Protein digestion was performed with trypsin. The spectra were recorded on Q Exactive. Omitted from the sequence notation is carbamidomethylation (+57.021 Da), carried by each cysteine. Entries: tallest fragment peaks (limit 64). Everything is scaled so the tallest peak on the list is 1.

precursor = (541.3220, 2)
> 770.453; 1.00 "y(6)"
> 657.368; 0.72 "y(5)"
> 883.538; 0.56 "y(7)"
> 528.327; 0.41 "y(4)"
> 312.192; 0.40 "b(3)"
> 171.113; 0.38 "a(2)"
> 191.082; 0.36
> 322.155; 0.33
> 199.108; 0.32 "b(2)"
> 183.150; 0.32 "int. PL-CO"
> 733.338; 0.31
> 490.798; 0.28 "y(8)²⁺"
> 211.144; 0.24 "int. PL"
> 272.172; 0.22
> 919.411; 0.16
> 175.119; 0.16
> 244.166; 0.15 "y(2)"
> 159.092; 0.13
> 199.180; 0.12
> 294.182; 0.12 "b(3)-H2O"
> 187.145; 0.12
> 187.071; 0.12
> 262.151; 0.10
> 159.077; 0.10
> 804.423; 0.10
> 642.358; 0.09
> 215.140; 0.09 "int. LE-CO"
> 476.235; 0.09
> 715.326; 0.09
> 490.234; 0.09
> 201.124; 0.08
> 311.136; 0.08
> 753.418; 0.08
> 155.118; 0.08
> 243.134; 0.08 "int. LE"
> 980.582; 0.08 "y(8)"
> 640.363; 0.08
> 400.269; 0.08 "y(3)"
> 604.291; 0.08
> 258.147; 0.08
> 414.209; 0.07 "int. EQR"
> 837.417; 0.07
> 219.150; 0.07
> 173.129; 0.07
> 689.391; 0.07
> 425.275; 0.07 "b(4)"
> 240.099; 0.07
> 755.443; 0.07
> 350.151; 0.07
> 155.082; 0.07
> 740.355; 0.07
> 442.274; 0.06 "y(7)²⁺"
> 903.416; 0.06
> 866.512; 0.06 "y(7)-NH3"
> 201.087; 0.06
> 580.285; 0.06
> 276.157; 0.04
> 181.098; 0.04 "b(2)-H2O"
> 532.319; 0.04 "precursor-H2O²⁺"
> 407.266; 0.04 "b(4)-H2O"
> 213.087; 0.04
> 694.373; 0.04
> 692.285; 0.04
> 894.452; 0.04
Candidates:
1. TPLLEQRPK (secure, 99%)
Modified residues: none | Formula: C48H84N14O14 | Monoisotopic mass: 1080.6291 Da | Intensity explained: 57% | Bonds covered: 7 of 8 | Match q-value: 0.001 | Order not fixed by the main ion series: P8-K9